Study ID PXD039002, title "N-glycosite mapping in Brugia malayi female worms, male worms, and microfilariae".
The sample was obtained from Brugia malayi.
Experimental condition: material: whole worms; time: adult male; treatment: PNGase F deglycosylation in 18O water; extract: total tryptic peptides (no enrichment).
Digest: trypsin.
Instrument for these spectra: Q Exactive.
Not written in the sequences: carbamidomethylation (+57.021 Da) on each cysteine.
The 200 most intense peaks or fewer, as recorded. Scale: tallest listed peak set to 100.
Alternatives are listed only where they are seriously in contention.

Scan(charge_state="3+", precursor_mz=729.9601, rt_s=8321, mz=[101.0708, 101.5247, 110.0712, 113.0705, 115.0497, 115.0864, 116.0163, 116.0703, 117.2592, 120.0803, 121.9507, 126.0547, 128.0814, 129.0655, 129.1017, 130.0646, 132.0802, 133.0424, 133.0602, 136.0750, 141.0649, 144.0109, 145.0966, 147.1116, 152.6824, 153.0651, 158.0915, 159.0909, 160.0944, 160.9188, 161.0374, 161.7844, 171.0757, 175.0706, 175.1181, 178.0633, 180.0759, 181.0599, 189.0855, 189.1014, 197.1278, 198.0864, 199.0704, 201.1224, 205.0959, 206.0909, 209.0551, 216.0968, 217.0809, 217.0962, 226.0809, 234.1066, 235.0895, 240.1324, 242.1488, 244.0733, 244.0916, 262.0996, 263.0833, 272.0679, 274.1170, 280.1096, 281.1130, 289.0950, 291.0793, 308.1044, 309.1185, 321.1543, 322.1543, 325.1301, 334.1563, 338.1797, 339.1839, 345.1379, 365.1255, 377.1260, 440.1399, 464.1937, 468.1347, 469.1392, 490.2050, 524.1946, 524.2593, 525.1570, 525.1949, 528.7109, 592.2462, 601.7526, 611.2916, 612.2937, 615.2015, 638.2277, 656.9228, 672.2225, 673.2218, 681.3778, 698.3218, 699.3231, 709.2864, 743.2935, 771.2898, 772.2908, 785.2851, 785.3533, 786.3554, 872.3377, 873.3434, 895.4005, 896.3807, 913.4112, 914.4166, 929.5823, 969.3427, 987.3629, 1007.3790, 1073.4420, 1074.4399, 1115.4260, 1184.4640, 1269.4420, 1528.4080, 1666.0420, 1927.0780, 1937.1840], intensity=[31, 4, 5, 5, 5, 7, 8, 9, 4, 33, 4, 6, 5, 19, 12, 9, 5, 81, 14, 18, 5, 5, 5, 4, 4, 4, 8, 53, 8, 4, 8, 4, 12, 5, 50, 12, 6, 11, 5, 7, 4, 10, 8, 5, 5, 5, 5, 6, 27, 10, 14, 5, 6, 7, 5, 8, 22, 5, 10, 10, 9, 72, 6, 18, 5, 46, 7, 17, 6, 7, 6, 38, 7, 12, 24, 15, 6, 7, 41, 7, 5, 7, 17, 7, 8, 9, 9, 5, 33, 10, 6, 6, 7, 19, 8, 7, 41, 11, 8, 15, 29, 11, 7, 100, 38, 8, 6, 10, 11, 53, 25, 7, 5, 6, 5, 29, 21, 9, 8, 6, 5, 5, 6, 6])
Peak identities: 175.1181 = y1 +R, 338.1797 = y2 +Y, 524.2593 = y3 +W, 611.2916 = y4 +S, 698.3218 = y5 +S, 785.3533 = y6 +S, 913.4112 = y7 +Q, 1073.4420 = y8 +C, 709.2864 = y11^2+ +TDQ, 308.1044 = b2 +CF, 468.1347 = b3 +C, 615.2015 = b4 +F, 672.2225 = b5 +G, 771.2898 = b6 +V, 872.3377 = b7 +T, 987.3629 = b8 +D, 1115.4260 = b9 +Q, 158.0915 = y1-17, 321.1543 = y2-17, 895.4005 = y7-18, 896.3807 = y7-17, 528.7109 = y8-17^2+, 1184.4640 = y9-17, 592.2462 = y9-18^2+, 133.0424 = a1, 280.1096 = a2, 440.1399 = a3, 743.2935 = a6, 175.0706 = int SS, 189.0855 = int TD-28, 198.0864 = int QS-18, 199.0704 = int TD-18, 201.1224 = int VT, 205.0959 = int FG, 216.0968 = int QS, 217.0809 = int TD, 244.0916 = int DQ, 262.0996 = int SSS, 274.1170 = int SW, 289.0950 = int QC, 345.1379 = int TDQ, 365.1255 = int CFG, 464.1937 = int CFGV, 101.0708 = Imm-Q, 120.0803 = Imm-F, 136.0750 = Imm-Y, 159.0909 = Imm-W, 160.0944 = Imm-W isotope, 281.1130 = a2 isotope, 322.1543 = y2-17 isotope, 339.1839 = y2 isotope, 469.1392 = b3 isotope, 612.2937 = y4 isotope, 673.2218 = b5 isotope, 699.3231 = y5 isotope, 772.2908 = b6 isotope, 786.3554 = y6 isotope, 873.3434 = b7 isotope, 914.4166 = y7 isotope, 1074.4399 = y8 isotope
Potential peptides:
- CFCFGVTDQCQSSSWYR: firm
Chemical formula: C93H130N26O30S3; Calculated monoisotopic mass: 2186.8608 Da; Intensity explained: 74%; Cleavages seen: 15 of 16; Order not shown by the fragments: C1-F2